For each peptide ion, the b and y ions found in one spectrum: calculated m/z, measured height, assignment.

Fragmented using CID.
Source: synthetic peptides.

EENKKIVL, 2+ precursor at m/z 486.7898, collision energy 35
231.170	54	y2
259.092	9	b2
344.254	3	y3
357.747	51	y6++
371.708	6	b6++
373.135	9	b3
421.243	100	b7++
422.269	23	y7++
472.349	20	y4
600.444	11	y5
629.325	14	b5
714.487	26	y6
742.409	34	b6
841.478	17	b7

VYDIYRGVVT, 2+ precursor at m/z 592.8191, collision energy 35
375.224	1	y4
378.166	62	b3
404.240	2	y7++
483.756	1	b8++
491.250	9	b4
531.325	2	y5
533.290	5	b9++
543.285	8	y9++
694.388	11	y6
807.472	100	y7
922.499	1	y8

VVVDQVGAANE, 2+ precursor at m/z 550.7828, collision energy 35
262.103	12	y2
298.213	12	b3
333.140	25	y3
413.239	62	b4
461.199	75	y5
541.298	38	b5
560.267	25	y6
640.366	100	b6
768.425	62	b8
803.353	25	y8
839.462	50	b9
953.505	38	b10